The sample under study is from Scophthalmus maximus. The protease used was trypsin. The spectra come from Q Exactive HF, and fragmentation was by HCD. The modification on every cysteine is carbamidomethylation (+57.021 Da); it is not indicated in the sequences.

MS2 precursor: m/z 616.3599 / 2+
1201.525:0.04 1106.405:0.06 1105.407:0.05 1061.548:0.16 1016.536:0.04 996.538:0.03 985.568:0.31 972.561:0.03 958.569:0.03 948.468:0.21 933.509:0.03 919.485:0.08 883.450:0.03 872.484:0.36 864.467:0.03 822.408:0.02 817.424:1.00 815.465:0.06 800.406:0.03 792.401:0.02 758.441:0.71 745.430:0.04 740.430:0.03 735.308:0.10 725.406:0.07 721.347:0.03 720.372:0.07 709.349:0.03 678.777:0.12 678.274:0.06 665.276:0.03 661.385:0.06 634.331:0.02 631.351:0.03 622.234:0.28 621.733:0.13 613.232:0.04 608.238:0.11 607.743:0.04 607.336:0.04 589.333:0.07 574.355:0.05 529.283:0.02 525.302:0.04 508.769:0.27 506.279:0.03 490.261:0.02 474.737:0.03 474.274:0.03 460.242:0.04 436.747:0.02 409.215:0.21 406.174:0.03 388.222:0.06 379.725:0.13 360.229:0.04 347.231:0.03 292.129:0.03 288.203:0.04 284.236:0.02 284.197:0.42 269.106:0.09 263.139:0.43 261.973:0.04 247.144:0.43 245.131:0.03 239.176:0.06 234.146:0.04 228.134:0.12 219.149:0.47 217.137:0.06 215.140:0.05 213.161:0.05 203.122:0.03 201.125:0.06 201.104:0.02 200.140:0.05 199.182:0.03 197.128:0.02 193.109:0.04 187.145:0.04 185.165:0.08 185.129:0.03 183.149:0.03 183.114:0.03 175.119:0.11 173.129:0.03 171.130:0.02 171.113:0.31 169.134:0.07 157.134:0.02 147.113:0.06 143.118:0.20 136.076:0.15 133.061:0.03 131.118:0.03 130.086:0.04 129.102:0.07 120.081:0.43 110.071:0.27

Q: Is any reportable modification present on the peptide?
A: No, there is none to report.

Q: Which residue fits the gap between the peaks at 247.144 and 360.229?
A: Gap 113.085: leucine or isoleucine (L/I), residue mass 113.084.

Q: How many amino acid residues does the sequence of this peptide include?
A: The peptide is 12 residues long.

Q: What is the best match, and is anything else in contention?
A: FVINPSGGLLSK 0.90

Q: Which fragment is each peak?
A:
| m/z | ion |
|---|---|
| 147.113 | y1 +K |
| 234.146 | y2 +S |
| 347.231 | y3 +L |
| 574.355 | y6 +GGL |
| 661.385 | y7 +S |
| 758.441 | y8 +P |
| 379.725 | y8++ |
| 872.484 | y9 +N |
| 436.747 | y9++ |
| 985.568 | y10 +I |
| 247.144 | b2 +FV |
| 360.229 | b3 +I |
| 474.274 | b4 +N |
| 129.102 | y1-H2O |
| 130.086 | y1-NH3 |
| 740.430 | y8-H2O |
| 219.149 | a2 |
| 228.134 | int. GGL |
| 525.302 | int. PSGGLL |
| 120.081 | immonium F |
Looks chimeric with: AVLMPMVESVR (2+), giving b2 171.113, y1 175.119, b3 284.197, y4 490.261, y5 589.333, y6 720.372, y7 817.424, y8 948.468, y9 1061.548